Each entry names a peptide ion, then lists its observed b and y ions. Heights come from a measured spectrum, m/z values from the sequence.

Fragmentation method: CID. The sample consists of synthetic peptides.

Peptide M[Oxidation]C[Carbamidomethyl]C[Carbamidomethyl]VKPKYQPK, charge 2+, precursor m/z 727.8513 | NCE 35
244.166, 23 = y2; 308.073, 18 = b2; 372.224, 3 = y3; 468.104, 23 = b3; 535.287, 13 = y4;
567.172, 38 = b4; 574.318, 15 = y9²⁺; 606.272, 17 = b9²⁺; 654.799, 10 = b10²⁺; 663.382, 27 = y5;
760.435, 100 = y6; 792.320, 4 = b6; 888.530, 37 = y7; 920.415, 13 = b7; 987.599, 15 = y8;
1083.478, 12 = b8; 1147.629, 40 = y9; 1211.537, 82 = b9; 1308.590, 4 = b10

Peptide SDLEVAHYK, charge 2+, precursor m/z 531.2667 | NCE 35
203.066, 6 = b2; 310.176, 19 = y2; 316.150, 12 = b3; 430.237, 100 = y7²⁺; 445.193, 17 = b4;
447.235, 14 = y3; 487.751, 9 = y8²⁺; 518.272, 45 = y4; 544.261, 5 = b5; 615.298, 5 = b6;
617.341, 62 = y5; 746.383, 51 = y6; 752.357, 20 = b7; 859.467, 22 = y7; 915.421, 8 = b8

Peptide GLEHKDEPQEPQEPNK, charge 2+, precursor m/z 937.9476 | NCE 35
358.208, 30 = y3; 437.214, 8 = b4; 453.719, 2 = b8²⁺; 487.251, 2 = y4; 565.309, 17 = b5;
598.283, 2 = y10²⁺; 615.310, 2 = y5; 680.336, 25 = b6; 694.826, 8 = b12²⁺; 712.362, 81 = y6;
719.844, 11 = y12²⁺; 759.347, 6 = b13²⁺; 788.374, 51 = y13²⁺; 807.873, 3 = b14²⁺; 809.379, 69 = b7;
841.405, 11 = y7; 852.895, 9 = y14²⁺; 864.895, 13 = b15²⁺; 906.432, 13 = b8; 969.464, 2 = y8;
1034.490, 16 = b9; 1066.516, 85 = y9; 1163.533, 100 = b10; 1195.559, 36 = y10; 1310.586, 50 = y11;
1388.644, 11 = b12; 1438.681, 20 = y12; 1517.687, 50 = b13; 1575.740, 2 = y13

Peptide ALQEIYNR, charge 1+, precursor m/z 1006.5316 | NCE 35
313.187, 9 = b3; 442.230, 57 = b4; 452.225, 11 = y3; 555.314, 20 = b5; 565.309, 100 = y4;
694.352, 7 = y5; 718.377, 7 = b6; 822.410, 7 = y6; 832.420, 2 = b7; 935.495, 3 = y7

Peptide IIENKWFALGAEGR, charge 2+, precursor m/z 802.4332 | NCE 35
232.140, 3 = y2; 337.185, 8 = y7²⁺; 356.218, 2 = b3; 361.183, 3 = y3; 432.220, 4 = y4;
470.261, 5 = b4; 489.242, 28 = y5; 501.774, 2 = b8²⁺; 558.316, 2 = b9²⁺; 567.806, 4 = y10²⁺;
598.356, 9 = b5; 602.326, 21 = y6; 624.828, 18 = y11²⁺; 673.363, 36 = y7; 686.867, 2 = b12²⁺;
689.349, 15 = y12²⁺; 745.891, 6 = y13²⁺; 784.435, 32 = b6; 820.431, 67 = y8; 931.504, 12 = b7;
1002.541, 8 = b8; 1006.510, 100 = y9; 1115.625, 11 = b9; 1134.605, 10 = y10; 1172.646, 2 = b10;
1243.683, 3 = b11; 1248.648, 7 = y11; 1372.726, 4 = b12; 1377.691, 7 = y12

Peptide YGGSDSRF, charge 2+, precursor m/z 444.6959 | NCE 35
166.086, 8 = y1; 221.092, 53 = b2; 278.114, 15 = b3; 322.187, 4 = y2; 334.654, 4 = y6²⁺;
362.156, 9 = b7²⁺; 363.164, 1 = y7²⁺; 365.146, 11 = b4; 409.219, 50 = y3; 480.173, 27 = b5;
524.246, 29 = y4; 611.278, 20 = y5; 668.300, 100 = y6; 723.306, 11 = b7; 725.321, 64 = y7